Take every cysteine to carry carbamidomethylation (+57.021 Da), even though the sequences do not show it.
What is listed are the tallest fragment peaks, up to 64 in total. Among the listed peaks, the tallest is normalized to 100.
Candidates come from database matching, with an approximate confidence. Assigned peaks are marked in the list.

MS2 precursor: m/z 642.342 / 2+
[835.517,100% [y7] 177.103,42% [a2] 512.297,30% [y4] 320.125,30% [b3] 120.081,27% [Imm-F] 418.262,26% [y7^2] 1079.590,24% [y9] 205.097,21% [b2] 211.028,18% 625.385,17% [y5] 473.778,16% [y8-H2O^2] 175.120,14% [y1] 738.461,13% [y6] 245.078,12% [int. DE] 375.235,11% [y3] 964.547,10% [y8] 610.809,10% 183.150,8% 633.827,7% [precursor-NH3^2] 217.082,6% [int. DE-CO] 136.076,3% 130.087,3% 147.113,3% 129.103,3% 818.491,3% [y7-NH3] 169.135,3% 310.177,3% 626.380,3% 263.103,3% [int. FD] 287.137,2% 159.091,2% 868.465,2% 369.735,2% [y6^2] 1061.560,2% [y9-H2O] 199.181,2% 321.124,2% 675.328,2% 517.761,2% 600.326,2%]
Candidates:
#1 GFDEPLLHTVR (confidence 0.99)
Chemical formula: C58H90N16O17 | Intensity explained: 85% | Bonds covered: 8 of 10 | Source protein: DNA-binding response regulator (BruAb1_0631, Q57EC8) | Residues: 205-215 | Neutral mass: 1282.669 Da | Order not shown by the fragments: G1-F2, T9-V10

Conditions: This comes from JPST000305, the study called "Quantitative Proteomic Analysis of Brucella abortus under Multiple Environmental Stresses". Material from Brucella abortus was analysed. Sample details: strain: 104-M; material: cells. Enzyme: trypsin. Spectrometer: Q Exactive.